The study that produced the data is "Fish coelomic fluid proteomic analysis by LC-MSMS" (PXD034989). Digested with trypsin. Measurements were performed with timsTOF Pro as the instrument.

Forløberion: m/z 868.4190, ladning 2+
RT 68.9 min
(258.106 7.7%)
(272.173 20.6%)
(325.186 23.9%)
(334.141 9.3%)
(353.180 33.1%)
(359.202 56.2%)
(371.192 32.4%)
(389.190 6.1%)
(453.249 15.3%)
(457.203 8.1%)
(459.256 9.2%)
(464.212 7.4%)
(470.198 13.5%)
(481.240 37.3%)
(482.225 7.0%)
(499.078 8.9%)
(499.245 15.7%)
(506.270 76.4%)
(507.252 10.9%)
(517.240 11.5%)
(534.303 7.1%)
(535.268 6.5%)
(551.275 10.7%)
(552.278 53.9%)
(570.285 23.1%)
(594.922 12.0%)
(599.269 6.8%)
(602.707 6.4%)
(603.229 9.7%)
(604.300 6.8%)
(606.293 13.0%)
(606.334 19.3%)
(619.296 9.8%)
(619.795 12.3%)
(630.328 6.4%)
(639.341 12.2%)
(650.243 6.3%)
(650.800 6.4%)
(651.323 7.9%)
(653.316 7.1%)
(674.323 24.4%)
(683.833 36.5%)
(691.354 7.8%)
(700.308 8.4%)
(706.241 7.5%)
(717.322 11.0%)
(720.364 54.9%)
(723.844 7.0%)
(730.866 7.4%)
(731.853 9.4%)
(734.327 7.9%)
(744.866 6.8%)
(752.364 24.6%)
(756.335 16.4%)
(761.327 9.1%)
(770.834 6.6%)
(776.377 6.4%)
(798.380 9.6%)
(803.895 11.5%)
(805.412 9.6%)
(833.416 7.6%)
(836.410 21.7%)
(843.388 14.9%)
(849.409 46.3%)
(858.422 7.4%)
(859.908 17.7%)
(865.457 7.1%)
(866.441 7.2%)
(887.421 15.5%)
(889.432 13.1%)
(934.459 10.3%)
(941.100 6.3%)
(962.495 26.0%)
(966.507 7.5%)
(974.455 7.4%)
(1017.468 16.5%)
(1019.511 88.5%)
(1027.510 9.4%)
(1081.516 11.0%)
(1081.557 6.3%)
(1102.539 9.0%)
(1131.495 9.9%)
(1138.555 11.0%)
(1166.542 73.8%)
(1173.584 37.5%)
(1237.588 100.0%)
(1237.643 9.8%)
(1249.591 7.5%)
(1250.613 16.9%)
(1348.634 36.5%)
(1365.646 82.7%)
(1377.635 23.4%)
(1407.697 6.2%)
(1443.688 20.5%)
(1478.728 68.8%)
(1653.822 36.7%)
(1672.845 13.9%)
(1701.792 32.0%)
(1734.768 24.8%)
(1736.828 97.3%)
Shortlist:
1. EQLQAM[Oxidation]GLEDVFSPR: 0.99
Calculated monoisotopic mass: 1734.8247 Da | Source protein: Antithrombin-III (LOC106613587, A0A1S3T4H3) | Location: 353-367 | Neutral mass: 1734.823 Da | Order not shown by the fragments: P14-R15
Fragment annotation: b2 258.106; y2 272.173; b3-H2O 353.180; y3 359.202; b3 371.192; b4-H2O 481.240; b4-NH3 482.225; b4 499.245; y4 506.270; b5-H2O 552.278; b5 570.285; y11++ 619.296; y11++ isotope 619.795; y12-H2O++ 674.323; b6 717.322; y6 720.364; y13-H2O++ 730.866; b7-H2O 756.335; y14++ 803.895; y7 849.409; precursor-NH3++ 859.908; b8 887.421; y8 962.495; y9 1019.511; b10 1131.495; y10 1166.542; y11-CH4SO 1173.584; y11 1237.588; y12-NH3 1348.634; y12 1365.646; b12 1377.635; y13 1478.728